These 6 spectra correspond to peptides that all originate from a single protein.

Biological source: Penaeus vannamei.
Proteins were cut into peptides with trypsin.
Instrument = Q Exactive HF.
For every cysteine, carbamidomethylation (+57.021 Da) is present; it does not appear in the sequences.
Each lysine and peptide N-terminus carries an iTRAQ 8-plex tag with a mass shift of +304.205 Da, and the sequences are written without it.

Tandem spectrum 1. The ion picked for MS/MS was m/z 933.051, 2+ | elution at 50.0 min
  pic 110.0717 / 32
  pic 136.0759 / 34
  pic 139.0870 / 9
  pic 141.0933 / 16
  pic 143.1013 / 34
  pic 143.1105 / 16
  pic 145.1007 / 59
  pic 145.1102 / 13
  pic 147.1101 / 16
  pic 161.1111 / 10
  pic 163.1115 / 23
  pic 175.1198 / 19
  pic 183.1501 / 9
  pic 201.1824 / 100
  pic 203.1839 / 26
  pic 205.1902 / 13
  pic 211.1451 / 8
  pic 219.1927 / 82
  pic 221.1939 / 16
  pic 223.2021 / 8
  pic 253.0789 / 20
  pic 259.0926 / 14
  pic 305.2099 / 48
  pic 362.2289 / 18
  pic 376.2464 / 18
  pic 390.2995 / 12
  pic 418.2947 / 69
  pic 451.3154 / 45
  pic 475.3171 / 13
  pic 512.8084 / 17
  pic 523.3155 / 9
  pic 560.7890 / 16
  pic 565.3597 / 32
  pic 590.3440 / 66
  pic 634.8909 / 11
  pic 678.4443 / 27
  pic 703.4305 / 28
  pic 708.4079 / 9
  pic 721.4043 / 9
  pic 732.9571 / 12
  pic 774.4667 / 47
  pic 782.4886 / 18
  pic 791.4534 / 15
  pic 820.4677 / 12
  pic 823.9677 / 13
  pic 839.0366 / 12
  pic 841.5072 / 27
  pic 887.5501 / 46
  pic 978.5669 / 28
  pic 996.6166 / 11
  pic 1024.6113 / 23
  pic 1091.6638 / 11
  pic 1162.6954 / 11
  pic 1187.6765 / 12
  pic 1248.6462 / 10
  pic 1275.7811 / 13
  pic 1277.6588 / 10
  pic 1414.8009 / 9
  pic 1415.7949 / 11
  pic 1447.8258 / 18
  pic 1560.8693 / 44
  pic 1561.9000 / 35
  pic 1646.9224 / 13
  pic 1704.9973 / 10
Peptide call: IGDLALHYLNK (prob. 99%)
Marked peaks:
451.32,y1
565.36,y2
678.44,y3
841.51,y4
978.57,y5
1091.66,y6
1162.70,y7
1275.78,y8
1447.83,y10
418.29,b1
475.32,b2
590.34,b3
703.43,b4
774.47,b5
887.55,b6
1024.61,b7
512.81,b7^2
1187.68,b8
1414.80,b10
390.30,a1
996.62,a7
110.07,immonium H
136.08,immonium Y
305.21,whole tag
1415.79,b10 isotope

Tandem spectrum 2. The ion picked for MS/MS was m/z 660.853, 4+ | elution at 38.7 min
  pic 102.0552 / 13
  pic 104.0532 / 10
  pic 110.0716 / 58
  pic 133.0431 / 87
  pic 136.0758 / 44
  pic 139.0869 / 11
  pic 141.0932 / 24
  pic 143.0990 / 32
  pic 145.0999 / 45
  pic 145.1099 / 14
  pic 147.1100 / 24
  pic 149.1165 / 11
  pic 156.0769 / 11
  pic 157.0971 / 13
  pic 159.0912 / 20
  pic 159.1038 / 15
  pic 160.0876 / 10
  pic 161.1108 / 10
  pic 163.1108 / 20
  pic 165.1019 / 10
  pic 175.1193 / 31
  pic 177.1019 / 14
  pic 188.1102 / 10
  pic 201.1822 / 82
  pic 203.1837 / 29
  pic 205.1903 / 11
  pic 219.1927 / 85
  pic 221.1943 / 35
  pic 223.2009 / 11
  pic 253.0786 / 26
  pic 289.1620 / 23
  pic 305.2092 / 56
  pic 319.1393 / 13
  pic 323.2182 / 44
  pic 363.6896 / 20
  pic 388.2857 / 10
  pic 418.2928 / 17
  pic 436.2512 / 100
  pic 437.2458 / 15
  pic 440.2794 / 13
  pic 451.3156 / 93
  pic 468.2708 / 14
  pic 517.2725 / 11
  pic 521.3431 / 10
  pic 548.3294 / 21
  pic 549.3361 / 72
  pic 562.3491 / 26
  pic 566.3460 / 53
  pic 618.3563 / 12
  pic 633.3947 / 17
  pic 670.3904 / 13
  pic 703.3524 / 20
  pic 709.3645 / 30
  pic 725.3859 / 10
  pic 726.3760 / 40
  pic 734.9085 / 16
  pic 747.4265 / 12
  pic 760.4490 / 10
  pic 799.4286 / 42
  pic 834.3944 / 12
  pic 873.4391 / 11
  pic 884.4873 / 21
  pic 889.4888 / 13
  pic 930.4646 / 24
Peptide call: MICPTKEEIGFCDK (prob. 99%)
Marked peaks:
451.32,y1
566.35,y2
726.38,y3
363.69,y3^2
873.44,y4
930.46,y5
436.25,b1
549.34,b2
709.36,b3
670.39,b6^2
734.91,b7^2
799.43,b8^2
884.49,b10^2
548.33,y2-H2O
521.34,a2
760.45,PTKE internal
889.49,PTKEE internal
102.06,immonium E
104.05,immonium M
133.04,immonium C(cam)

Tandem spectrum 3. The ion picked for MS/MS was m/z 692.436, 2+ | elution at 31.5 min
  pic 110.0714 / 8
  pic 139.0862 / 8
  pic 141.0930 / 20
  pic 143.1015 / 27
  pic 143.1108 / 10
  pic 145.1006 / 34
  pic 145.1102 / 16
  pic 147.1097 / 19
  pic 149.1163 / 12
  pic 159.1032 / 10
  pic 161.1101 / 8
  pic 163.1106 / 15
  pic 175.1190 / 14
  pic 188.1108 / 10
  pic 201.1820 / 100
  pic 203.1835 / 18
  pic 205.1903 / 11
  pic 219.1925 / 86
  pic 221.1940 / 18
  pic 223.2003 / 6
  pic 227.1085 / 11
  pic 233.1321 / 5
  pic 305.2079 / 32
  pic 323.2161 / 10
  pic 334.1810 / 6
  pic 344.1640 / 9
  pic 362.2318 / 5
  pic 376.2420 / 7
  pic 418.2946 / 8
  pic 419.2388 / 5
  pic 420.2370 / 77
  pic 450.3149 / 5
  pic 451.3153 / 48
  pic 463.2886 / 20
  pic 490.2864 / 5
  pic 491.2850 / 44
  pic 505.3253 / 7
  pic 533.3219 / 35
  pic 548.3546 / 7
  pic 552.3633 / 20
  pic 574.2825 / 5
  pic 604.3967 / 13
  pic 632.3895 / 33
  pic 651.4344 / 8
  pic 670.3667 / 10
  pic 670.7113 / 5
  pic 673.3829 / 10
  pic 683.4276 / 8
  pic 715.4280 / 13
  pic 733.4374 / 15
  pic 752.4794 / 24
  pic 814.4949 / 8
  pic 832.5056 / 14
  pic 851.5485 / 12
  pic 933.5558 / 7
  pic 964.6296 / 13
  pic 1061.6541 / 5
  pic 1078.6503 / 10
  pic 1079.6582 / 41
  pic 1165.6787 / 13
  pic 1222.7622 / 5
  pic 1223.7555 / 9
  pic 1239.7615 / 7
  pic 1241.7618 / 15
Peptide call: DLVTVTK (prob. 99%)
Marked peaks:
451.32,y1
552.36,y2
651.43,y3
752.48,y4
851.55,y5
964.63,y6
420.24,b1
533.32,b2
632.39,b3
733.44,b4
832.51,b5
933.56,b6
715.43,b4-H2O
814.49,b5-H2O
505.33,a2
604.40,a3
683.43,parent-H2O^2

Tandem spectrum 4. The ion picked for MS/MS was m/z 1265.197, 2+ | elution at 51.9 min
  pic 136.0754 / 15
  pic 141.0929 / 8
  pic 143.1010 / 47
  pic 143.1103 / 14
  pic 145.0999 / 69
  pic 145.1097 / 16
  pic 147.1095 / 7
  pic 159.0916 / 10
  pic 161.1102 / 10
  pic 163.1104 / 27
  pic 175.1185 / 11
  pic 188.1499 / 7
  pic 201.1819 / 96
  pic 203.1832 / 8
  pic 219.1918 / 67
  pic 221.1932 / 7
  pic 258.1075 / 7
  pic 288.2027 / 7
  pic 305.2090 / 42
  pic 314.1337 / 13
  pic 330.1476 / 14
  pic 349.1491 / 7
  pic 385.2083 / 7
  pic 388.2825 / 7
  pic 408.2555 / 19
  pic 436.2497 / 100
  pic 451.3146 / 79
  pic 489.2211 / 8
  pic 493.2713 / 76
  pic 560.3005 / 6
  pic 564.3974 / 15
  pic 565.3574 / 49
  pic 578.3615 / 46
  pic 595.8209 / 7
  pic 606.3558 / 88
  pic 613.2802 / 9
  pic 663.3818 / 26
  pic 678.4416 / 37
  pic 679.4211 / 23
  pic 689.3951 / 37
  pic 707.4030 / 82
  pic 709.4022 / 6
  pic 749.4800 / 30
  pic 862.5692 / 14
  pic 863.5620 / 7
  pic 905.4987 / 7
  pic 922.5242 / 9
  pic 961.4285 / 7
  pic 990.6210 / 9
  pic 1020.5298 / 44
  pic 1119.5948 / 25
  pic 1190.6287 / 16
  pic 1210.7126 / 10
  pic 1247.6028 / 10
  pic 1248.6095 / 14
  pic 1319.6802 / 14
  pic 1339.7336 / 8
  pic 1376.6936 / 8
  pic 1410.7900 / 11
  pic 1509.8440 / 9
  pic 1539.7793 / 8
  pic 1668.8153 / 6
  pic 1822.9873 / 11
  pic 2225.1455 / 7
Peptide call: MGLTPTDVAEGYQLALNK (prob. 99%)
Marked peaks:
451.31,y1
565.36,y2
678.44,y3
749.48,y4
862.57,y5
990.62,y6
1210.71,y8
1339.73,y9
1410.79,y10
1509.84,y11
1822.99,y14
436.25,b1
493.27,b2
606.36,b3
707.40,b4
905.50,b6
1020.53,b7
1119.59,b8
1190.63,b9
1319.68,b10
1376.69,b11
1539.78,b12
689.40,b4-H2O
408.26,a1
578.36,a3
258.11,AEG internal
314.13,PTD internal
349.15,GYQ internal
613.28,PTDVAE internal
136.08,immonium Y
305.21,whole tag

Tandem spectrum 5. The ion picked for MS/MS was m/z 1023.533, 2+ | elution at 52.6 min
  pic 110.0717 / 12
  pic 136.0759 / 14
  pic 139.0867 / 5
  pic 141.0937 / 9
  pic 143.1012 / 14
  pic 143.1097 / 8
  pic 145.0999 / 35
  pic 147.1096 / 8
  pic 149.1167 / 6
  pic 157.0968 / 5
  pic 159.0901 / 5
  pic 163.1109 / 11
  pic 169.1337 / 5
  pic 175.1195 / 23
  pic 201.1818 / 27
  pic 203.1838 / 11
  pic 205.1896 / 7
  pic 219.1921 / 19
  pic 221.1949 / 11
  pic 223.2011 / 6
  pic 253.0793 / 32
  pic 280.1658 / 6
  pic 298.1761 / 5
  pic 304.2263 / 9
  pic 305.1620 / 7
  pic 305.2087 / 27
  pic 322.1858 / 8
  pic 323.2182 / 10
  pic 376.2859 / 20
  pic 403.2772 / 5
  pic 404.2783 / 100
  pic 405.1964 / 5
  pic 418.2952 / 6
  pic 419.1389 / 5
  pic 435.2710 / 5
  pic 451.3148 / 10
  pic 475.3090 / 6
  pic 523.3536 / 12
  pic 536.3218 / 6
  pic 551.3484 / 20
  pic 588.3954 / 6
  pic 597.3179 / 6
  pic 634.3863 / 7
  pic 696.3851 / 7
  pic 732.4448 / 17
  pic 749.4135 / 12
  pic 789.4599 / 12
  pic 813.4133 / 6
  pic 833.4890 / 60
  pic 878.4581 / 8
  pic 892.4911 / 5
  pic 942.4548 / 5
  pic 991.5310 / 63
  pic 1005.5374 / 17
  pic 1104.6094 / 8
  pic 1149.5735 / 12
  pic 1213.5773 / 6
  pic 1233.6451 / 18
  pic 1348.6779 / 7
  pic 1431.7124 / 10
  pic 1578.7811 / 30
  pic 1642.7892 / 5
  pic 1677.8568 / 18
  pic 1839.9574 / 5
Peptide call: VFM(ox)DEVGDTPVTIFR (prob. 99%)
Marked peaks:
175.12,y1
322.19,y2
435.27,y3
536.32,y4
732.44,y6
833.49,y7
1005.54,y9
1104.61,y10
1233.65,y11
1348.68,y12
1642.79,y14
404.28,b1
551.35,b2
813.41,b4
942.45,b5
1213.58,b8
305.16,y2-NH3
1431.71,y13-CH4SO
1578.78,y14-CH4SO
634.39,b3-CH4SO
749.41,b4-CH4SO
878.46,b5-CH4SO
1149.57,b8-CH4SO
376.29,a1
523.35,a2
991.53,parent-CH4SO^2
280.17,TPV-H2O internal
298.18,TPV internal

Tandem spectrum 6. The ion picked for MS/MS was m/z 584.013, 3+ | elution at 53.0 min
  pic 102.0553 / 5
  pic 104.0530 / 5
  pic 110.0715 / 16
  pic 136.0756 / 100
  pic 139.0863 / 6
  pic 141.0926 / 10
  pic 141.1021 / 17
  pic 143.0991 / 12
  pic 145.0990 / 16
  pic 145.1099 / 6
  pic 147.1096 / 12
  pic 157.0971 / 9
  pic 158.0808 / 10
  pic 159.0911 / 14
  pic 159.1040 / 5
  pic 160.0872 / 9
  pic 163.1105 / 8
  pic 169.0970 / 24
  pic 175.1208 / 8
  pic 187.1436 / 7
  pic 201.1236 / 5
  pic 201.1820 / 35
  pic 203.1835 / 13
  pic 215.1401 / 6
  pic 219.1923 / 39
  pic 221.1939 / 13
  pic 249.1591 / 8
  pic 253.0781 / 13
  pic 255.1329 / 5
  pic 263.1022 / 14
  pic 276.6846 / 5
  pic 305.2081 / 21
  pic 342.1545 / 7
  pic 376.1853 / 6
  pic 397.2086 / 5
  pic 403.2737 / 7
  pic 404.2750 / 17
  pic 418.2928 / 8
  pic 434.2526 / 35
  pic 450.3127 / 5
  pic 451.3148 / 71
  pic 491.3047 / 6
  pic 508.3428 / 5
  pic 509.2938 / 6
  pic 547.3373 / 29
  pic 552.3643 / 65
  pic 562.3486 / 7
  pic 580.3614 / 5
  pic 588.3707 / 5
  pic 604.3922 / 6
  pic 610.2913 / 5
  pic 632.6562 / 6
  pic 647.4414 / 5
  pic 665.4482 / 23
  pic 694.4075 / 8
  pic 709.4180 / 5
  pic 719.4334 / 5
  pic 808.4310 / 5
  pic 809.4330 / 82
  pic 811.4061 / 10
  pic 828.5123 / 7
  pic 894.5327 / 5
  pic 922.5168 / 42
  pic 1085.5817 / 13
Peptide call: EIFDLYLTK (prob. 99%)
Marked peaks:
451.31,y1
552.36,y2
276.68,y2^2
665.45,y3
828.51,y4
434.25,b1
547.34,b2
694.41,b3
809.43,b4
922.52,b5
1085.58,b6
647.44,y3-H2O
187.14,LT-CO internal
215.14,LT internal
263.10,FD internal
376.19,IFD internal
102.06,immonium E
136.08,immonium Y

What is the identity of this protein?
T-complex protein 1 subunit theta (C7M84_009137, A0A3R7QPD2).

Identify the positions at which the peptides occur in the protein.
MGLTPTDVAEGYQLALNK (121-138), DLVTVTK (156-162), IGDLALHYLNK (297-307), MICPTKEEIGFCDK (336-349), VFMDEVGDTPVTIFR (350-364), EIFDLYLTK (496-504).

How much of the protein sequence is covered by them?
Coverage 14% (74/546 residues).